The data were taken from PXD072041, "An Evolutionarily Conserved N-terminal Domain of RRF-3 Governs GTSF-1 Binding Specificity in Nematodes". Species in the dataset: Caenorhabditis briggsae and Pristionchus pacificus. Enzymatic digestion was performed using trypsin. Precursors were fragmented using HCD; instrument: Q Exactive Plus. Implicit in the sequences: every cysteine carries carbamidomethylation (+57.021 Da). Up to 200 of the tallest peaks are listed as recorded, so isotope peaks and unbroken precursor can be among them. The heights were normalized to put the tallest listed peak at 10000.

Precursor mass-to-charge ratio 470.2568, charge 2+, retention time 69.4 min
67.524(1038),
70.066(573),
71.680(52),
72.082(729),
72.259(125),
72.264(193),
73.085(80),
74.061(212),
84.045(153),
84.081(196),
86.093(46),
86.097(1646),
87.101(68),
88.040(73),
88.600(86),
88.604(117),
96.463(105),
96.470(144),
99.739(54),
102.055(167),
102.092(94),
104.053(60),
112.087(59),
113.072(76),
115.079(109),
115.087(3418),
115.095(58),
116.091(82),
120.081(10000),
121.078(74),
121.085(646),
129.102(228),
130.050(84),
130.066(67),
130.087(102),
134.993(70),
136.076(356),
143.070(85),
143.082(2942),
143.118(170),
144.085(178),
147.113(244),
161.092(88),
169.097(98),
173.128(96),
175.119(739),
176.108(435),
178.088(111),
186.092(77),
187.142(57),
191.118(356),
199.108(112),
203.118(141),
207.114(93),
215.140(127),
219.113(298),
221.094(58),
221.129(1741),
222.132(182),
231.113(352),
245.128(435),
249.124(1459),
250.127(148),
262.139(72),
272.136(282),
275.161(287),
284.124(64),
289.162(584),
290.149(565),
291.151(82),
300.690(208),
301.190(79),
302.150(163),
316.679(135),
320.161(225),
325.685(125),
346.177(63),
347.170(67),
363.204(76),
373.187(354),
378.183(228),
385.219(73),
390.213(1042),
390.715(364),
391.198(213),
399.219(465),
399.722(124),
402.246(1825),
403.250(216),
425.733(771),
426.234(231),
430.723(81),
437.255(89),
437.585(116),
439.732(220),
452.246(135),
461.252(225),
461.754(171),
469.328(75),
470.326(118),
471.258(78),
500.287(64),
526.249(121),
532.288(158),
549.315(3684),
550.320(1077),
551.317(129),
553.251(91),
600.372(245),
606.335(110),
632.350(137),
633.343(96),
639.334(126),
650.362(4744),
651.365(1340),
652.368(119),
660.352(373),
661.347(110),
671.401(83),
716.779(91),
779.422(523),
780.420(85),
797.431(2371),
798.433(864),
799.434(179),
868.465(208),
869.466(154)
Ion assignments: 175.119 -> y(1) +R | 289.162 -> y(2) +N | 402.246 -> y(3) +I | 549.315 -> y(4) +F | 275.161 -> y(4)++ | 650.362 -> y(5) +T | 325.685 -> y(5)++ | 797.431 -> y(6) +F | 399.219 -> y(6)++ | 868.465 -> y(7) +A | 143.082 -> b(2) +AA | 290.149 -> b(3) +F | 391.198 -> b(4) +T | 385.219 -> y(3)-NH3 | 532.288 -> y(4)-NH3 | 632.350 -> y(5)-H2O | 316.679 -> y(5)-H2O++ | 779.422 -> y(6)-H2O | 390.213 -> y(6)-H2O++ | 425.733 -> y(7)-H2O++ | 373.187 -> b(4)-H2O | 633.343 -> b(6)-H2O | 115.087 -> a(2) | 363.204 -> a(4) | 461.252 -> precursor-H2O++ | 191.118 -> internal-AF-CO | 219.113 -> internal-AF | 221.129 -> internal-FT-CO | 231.113 -> internal-FT-H2O | 249.124 -> internal-FT | 302.150 -> internal-AFT-H2O | 320.161 -> internal-AFT | 74.061 -> immonium T | 86.097 -> immonium L/I | 112.087 -> immonium R-NH3 | 120.081 -> immonium F | 87.101 -> immonium L/I isotope | 116.091 -> a(2) isotope | 121.085 -> immonium F isotope | 144.085 -> b(2) isotope | 222.132 -> internal-FT-CO isotope | 250.127 -> internal-FT isotope | 291.151 -> b(3) isotope | 390.715 -> y(6)-H2O++ isotope | 399.722 -> y(6)++ isotope | 403.250 -> y(3) isotope | 426.234 -> y(7)-H2O++ isotope | 461.754 -> precursor-H2O++ isotope | 550.320 -> y(4) isotope | 651.365 -> y(5) isotope | 652.368 -> y(5) 2nd isotope | 780.420 -> y(6)-H2O isotope | 798.433 -> y(6) isotope | 799.434 -> y(6) 2nd isotope | 869.466 -> y(7) isotope
Peptide matches:
#1 AAFTFINR 99%
Error: +1.8 ppm; Matched intensity: 81%; Protein: glucuronosyltransferase (WBGene00092700, A0A2A6CVU3); Residues: 742-749; Protein's organism: Pristionchus pacificus; Neutral mass: 938.499 Da; Order not shown by the fragments: none